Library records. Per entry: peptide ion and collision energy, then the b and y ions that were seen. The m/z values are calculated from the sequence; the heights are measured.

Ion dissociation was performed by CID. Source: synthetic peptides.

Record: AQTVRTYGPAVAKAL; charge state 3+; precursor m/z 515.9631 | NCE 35
166.121 : 2 "y3++"; 200.103 : 13 "b2"; 203.139 : 2 "y2"; 251.173 : 1 "y5++"; 278.664 : 1 "b5++"; 286.692 : 1 "y6++"; 301.151 : 3 "b3"; 329.188 : 1 "b6++"; 331.234 : 3 "y3"; 335.218 : 36 "y7++"
363.729 : 17 "y8++"; 400.219 : 1 "b4"; 402.271 : 23 "y4"; 410.719 : 6 "b7++"; 439.230 : 8 "b8++"; 445.261 : 1 "y9++"; 487.756 : 3 "b9++"; 501.340 : 17 "y5"; 523.275 : 2 "b10++"; 556.320 : 1 "b5"
572.377 : 14 "y6"; 572.809 : 14 "b11++"; 573.835 : 10 "y11++"; 608.328 : 2 "b12++"; 623.369 : 27 "y12++"; 657.368 : 1 "b6"; 669.429 : 10 "y7"; 672.375 : 4 "b13++"; 673.893 : 100 "y13++"; 707.894 : 16 "b14++"
726.451 : 10 "y8"; 737.922 : 1 "y14++"; 820.431 : 8 "b7"; 877.453 : 11 "b8"; 889.514 : 1 "y9"; 974.505 : 1 "b9"; 990.562 : 1 "y10"; 1045.542 : 1 "b10"; 1144.611 : 1 "b11"; 1215.648 : 1 "b12"

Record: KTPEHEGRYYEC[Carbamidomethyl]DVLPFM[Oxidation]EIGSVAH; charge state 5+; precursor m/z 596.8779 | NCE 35
198.440 : 1 "b5+++"; 207.111 : 1 "y4++"; 227.114 : 2 "y2"; 230.150 : 1 "b2"; 292.164 : 3 "y6++"; 297.156 : 1 "b5++"; 312.495 : 1 "b8+++"; 326.182 : 2 "y3"; 327.203 : 1 "b3"; 356.685 : 2 "y7++"
361.677 : 1 "b6++"; 366.849 : 1 "b9+++"; 390.188 : 1 "b7++"; 413.214 : 12 "y4"; 421.204 : 5 "b10+++"; 430.203 : 11 "y8++"; 456.245 : 3 "b4"; 464.218 : 1 "b11+++"; 468.238 : 1 "b8++"; 470.236 : 100 "y5"
503.737 : 1 "y9++"; 517.561 : 1 "b12+++"; 552.263 : 12 "y10++"; 555.904 : 3 "b13+++"; 583.320 : 20 "y6"; 588.926 : 8 "b14+++"; 608.805 : 3 "y11++"; 631.302 : 1 "b10++"; 658.339 : 1 "y12++"; 658.972 : 40 "b16+++"
707.995 : 36 "b17+++"; 712.362 : 29 "y7"; 715.853 : 3 "y13++"; 722.347 : 1 "b6"; 734.671 : 1 "y18+++"; 753.678 : 4 "y19+++"; 757.007 : 25 "b18+++"; 775.838 : 1 "b12++"; 779.368 : 2 "b7"; 795.868 : 2 "y14++"
833.352 : 10 "b13++"; 837.716 : 2 "b20+++"; 842.379 : 1 "y21+++"; 856.723 : 2 "b21+++"; 859.398 : 4 "y8"; 860.389 : 3 "y15++"; 882.886 : 49 "b14++"; 885.393 : 5 "y22+++"; 917.744 : 1 "y23+++"; 935.469 : 1 "b8"
939.428 : 48 "b15++"; 942.435 : 1 "b24+++"; 951.427 : 1 "y24+++"; 987.954 : 1 "b16++"; 1006.466 : 1 "y9"; 1023.453 : 1 "y17++"; 1061.489 : 3 "b17++"; 1098.533 : 1 "b9"; 1101.503 : 1 "y18++"; 1103.519 : 1 "y10"
1135.006 : 1 "b18++"; 1199.528 : 1 "b19++"; 1216.603 : 1 "y11"; 1327.586 : 1 "y22++"; 1328.096 : 1 "b22++"; 1376.113 : 1 "y23++"; 1377.630 : 1 "b23++"; 1430.698 : 1 "y13"

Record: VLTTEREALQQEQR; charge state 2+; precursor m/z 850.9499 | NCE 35
303.178 : 40 "y2"; 314.207 : 3 "b3"; 415.224 : 2 "b7++"; 415.255 : 2 "b4"; 432.220 : 4 "y3"; 507.285 : 1 "b9++"; 544.298 : 2 "b5"; 560.279 : 16 "y4"; 571.314 : 3 "b10++"; 579.305 : 76 "y9++"
635.344 : 3 "b11++"; 643.826 : 6 "y10++"; 688.337 : 26 "y5"; 694.350 : 8 "y11++"; 699.865 : 2 "b12++"; 700.399 : 15 "b6"; 744.874 : 4 "y12++"; 763.894 : 2 "b13++"; 801.416 : 31 "y13++"; 801.421 : 31 "y6"
829.441 : 100 "b7"; 872.458 : 52 "y7"; 900.479 : 16 "b8"; 1001.501 : 40 "y8"; 1013.563 : 32 "b9"; 1141.621 : 33 "b10"; 1157.602 : 2 "y9"; 1269.680 : 23 "b11"; 1286.645 : 1 "y10"; 1387.692 : 1 "y11"
1398.722 : 81 "b12"; 1488.740 : 1 "y12"; 1526.781 : 23 "b13"

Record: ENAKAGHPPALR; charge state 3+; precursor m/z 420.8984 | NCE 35
175.119 : 1 "y1"; 180.124 : 1 "y3++"; 222.116 : 1 "b4++"; 228.650 : 5 "y4++"; 244.093 : 2 "b2"; 257.635 : 1 "b5++"; 277.176 : 100 "y5++"; 288.203 : 1 "y2"; 315.130 : 1 "b3"; 345.706 : 14 "y6++"
354.675 : 4 "b7++"; 359.240 : 3 "y3"; 374.217 : 3 "y7++"; 403.201 : 3 "b8++"; 409.735 : 19 "y8++"; 443.225 : 1 "b4"; 456.293 : 20 "y4"; 473.783 : 5 "y9++"; 487.246 : 1 "b10++"; 509.301 : 7 "y10++"
514.262 : 1 "b5"; 543.788 : 1 "b11++"; 553.346 : 20 "y5"; 566.323 : 2 "y11++"; 571.283 : 1 "b6"; 690.405 : 28 "y6"; 708.342 : 15 "b7"; 747.426 : 1 "y7"; 805.395 : 1 "b8"; 818.463 : 1 "y8"
902.448 : 1 "b9"; 973.485 : 1 "b10"

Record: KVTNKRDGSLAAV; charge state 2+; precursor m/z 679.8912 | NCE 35
228.171 : 2 "b2"; 260.160 : 2 "y3"; 329.218 : 3 "b3"; 364.232 : 1 "b6++"; 373.245 : 2 "y4"; 394.717 : 1 "y8++"; 421.746 : 2 "b7++"; 443.261 : 3 "b4"; 458.764 : 1 "y9++"; 460.277 : 3 "y5"
517.298 : 8 "y6"; 550.315 : 25 "b10++"; 566.309 : 19 "y11++"; 571.356 : 12 "b5"; 585.833 : 55 "b11++"; 615.844 : 21 "y12++"; 621.352 : 100 "b12++"; 632.325 : 5 "y7"; 727.457 : 8 "b6"; 788.426 : 8 "y8"
842.484 : 45 "b7"; 899.506 : 3 "b8"; 916.521 : 7 "y9"; 986.538 : 1 "b9"; 1030.564 : 4 "y10"; 1099.622 : 11 "b10"; 1131.612 : 9 "y11"; 1170.659 : 2 "b11"; 1230.680 : 4 "y12"; 1241.696 : 1 "b12"